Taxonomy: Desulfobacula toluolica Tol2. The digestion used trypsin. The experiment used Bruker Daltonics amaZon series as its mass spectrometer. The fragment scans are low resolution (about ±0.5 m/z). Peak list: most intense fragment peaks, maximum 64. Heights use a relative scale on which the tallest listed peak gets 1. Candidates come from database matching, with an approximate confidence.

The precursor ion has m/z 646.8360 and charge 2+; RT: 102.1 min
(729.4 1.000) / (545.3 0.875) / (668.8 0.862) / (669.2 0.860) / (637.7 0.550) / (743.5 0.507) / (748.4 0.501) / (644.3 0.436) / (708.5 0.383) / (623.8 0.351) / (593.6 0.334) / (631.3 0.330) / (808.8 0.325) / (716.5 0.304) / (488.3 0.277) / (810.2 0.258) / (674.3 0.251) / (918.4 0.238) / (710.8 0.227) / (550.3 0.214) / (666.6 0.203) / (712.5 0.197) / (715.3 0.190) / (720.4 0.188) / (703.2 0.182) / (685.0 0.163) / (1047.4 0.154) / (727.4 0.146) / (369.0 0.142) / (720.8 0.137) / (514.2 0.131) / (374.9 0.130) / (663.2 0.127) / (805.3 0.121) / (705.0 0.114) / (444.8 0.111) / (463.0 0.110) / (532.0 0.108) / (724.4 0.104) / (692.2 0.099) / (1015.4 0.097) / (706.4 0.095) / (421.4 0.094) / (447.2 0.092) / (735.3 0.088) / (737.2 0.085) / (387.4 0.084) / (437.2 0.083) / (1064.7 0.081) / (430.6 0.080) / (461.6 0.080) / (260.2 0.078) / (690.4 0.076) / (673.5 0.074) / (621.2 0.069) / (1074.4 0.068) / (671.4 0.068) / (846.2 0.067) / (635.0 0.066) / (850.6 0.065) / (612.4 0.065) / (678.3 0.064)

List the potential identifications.
#1 LDASYVVGLEAR [99%]

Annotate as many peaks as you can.
545.3 y(5)
637.7 prec-H2O++
743.5 y(7)
748.4 b(7)
644.3 y(6)
631.3 b(6)-H2O
488.3 y(4)
918.4 b(9)
550.3 b(5)
720.4 a(7)
1047.4 b(10)
805.3 b(8)
1064.7 y(10)